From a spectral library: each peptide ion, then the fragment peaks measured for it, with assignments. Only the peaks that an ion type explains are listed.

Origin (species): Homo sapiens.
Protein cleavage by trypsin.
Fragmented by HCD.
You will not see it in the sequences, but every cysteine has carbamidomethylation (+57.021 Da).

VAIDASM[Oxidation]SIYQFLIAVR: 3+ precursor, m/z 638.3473
mz 101.071 intens 23 [imm(Q)]
mz 120.081 intens 47 [imm(F)]
mz 136.076 intens 100 [imm(Y)]
mz 143.118 intens 39 [a2]
mz 171.113 intens 43 [b2]
mz 175.119 intens 40 [y1]
mz 274.187 intens 8 [y2]
mz 292.128 intens 30 [YQ internal]
mz 345.224 intens 33 [y3]
mz 399.223 intens 5 [b4]
mz 458.308 intens 68 [y4]
mz 571.393 intens 60 [y5]
mz 718.461 intens 85 [y6]
mz 773.352 intens 15 [b8-H2O]
mz 791.363 intens 8 [b8]
mz 829.491 intens 7 [y7-NH3]
mz 846.518 intens 46 [y7]
mz 886.435 intens 7 [b9-H2O]
mz 904.445 intens 10 [b9]
mz 1009.583 intens 62 [y8]
Certainty: 99%